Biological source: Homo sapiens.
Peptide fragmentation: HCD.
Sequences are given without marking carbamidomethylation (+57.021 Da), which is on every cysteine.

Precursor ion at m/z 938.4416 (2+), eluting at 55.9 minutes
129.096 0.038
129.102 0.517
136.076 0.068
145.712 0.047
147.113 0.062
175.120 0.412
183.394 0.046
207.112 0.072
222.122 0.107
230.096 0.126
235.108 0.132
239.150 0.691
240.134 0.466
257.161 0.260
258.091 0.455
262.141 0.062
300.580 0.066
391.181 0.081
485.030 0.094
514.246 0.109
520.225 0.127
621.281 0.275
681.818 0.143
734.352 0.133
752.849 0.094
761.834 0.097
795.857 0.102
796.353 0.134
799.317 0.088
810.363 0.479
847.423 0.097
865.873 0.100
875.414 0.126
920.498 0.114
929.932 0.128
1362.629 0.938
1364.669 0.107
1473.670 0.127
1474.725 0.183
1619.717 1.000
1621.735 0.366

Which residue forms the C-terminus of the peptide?
Lysine, K.

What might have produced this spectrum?
1) KQPCPSESDIITEEDK, very likely

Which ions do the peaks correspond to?
- 147.113: y1+
- 262.141: y2+
- 391.181: y3+
- 520.225: y4+
- 621.281: y5+
- 734.352: y6+
- 1362.629: y12+
- 681.818: y12++
- 761.834: y13++
- 1619.717: y14+
- 810.363: y14++
- 257.161: b2+
- 514.246: b4+
- 129.102: y1-H2O+
- 865.873: y15-NH3++
- 239.150: b2-H2O+
- 240.134: b2-NH3+
- 929.932: parent-NH3++
- 230.096: internal PC-CO
- 258.091: internal PC